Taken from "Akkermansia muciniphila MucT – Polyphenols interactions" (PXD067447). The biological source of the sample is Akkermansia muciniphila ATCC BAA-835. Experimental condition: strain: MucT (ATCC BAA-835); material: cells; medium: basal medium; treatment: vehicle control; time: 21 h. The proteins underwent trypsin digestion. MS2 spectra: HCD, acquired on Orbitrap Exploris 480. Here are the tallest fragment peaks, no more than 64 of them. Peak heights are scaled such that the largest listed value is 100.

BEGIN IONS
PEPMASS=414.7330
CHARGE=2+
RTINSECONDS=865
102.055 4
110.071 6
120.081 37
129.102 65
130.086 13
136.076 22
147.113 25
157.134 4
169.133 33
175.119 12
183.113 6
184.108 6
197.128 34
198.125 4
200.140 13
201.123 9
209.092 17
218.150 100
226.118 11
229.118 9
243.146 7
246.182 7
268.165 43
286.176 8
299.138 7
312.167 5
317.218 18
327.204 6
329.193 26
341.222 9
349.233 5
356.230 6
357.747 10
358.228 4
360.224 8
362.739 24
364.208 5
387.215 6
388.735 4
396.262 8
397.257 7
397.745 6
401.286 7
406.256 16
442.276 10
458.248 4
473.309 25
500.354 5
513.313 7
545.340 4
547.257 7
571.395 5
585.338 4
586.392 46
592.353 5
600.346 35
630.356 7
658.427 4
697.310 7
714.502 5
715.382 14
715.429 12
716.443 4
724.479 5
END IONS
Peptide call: LDSAIPGR (0.90)
Elemental formula: C35H61N11O12; Share of listed intensity explained: 13%; Bonds covered: 5 of 7; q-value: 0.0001; Protein: 2-alkenal reductase (Amuc_0669, B2UPX1); Taxon: Akkermansia muciniphila; Precursor neutral mass: 827.451 Da
What each peak is: 175.119 y1, 201.123 a2, 229.118 b2, 312.167 y3-NH3, 329.193 y3, 442.276 y4, 513.313 y5, 600.346 y6